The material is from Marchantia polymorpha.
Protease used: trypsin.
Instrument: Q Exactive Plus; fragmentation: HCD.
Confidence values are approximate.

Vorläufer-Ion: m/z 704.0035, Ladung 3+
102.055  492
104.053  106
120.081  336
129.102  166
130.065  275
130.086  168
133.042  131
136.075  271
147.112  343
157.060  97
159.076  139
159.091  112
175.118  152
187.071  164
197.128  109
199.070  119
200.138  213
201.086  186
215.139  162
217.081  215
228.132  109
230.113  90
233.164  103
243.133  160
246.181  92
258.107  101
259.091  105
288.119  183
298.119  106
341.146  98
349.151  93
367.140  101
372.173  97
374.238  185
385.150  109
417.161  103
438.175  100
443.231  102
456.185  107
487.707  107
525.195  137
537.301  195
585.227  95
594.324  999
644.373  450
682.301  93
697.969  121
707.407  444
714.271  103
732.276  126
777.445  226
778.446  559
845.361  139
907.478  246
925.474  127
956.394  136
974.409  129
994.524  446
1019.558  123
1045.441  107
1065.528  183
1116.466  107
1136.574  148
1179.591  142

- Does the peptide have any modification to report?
  Negative.

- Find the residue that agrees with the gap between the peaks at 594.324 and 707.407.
  A difference of 113.083 is observed; it matches leucine or isoleucine (L/I), residue mass 113.084.

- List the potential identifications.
  EWSAEELEAASEALGYGAVK (0.99)

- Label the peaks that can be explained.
  a1: 102.055
y1-H2O: 129.102
y1-NH3: 130.086
imm. Y: 136.075
y1: 147.112
int(SA): 159.076
imm. W: 159.091
int(SE-H2O): 199.070
int(AE): 201.086
int(EL-CO): 215.139
int(SE): 217.081
int(GAV): 228.132
int(AAS): 230.113
int(EL): 243.133
y2: 246.181
int(EE): 259.091
int(SAE): 288.119
b2-H2O: 298.119
int(GYGA): 349.151
int(EEL): 372.173
y4: 374.238
b3-H2O: 385.150
int(SAEE): 417.161
b4-H2O: 456.185
y5: 537.301
b5-H2O: 585.227
y6: 594.324
y7: 707.407
b6-H2O: 714.271
b6: 732.276
y8: 778.446
b7: 845.361
y9: 907.478
b8-H2O: 956.394
b8: 974.409
y10: 994.524
b9: 1045.441
b10: 1116.466
y12: 1136.574

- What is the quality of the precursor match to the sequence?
  That is an error of -0.7 ppm, since the calculated m/z is 704.0040.

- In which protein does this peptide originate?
  arginine--tRNA ligase (AXG93_3459s1170, A0A176W4C6), residues 516 to 535.